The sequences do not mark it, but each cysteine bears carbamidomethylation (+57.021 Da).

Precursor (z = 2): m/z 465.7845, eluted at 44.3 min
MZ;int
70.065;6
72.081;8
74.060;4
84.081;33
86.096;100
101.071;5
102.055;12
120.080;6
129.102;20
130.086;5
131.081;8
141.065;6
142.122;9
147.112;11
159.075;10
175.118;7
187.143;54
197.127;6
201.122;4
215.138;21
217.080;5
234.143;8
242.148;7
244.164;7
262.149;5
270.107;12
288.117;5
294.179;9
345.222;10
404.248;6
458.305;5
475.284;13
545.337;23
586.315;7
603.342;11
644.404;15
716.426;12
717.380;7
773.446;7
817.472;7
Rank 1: LTIQAGISK
ID confidence: 0.99
PTMs: none
Molecular formula: C41H75N11O13
Error: -0.1 ppm
Intensity explained: 65%
Bonds covered: 7 of 8
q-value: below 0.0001
Precursor neutral mass: 929.554 Da
Order taken from the database: G6-I7
Fragment ions: L/I immonium 86.10, a2 187.14, K-NH3 immonium 84.08, b2 215.14, y1-H2O 129.10, y5 475.28, y7 716.43, y1 147.11, y6 603.34, y2 234.14, y6-NH3 586.32, internal IQ 242.15, y8 817.47, b2-H2O 197.13, y4 404.25, y1-NH3 130.09, Q immonium 101.07, internal IS 201.12, T immonium 74.06
Likely interfering peptide: ASEVSIGIR/2 at m/z 466.26, with b2 159.08, y1 175.12, b3 288.12, y3 345.22, y4 458.31, y5 545.34, y6 644.40, y7 773.45

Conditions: Taxon: Sparus aurata. Sample conditions: material: skin mucus; treatment: hypoxia. Protein cleavage by trypsin. Analysis was carried out on Q Exactive.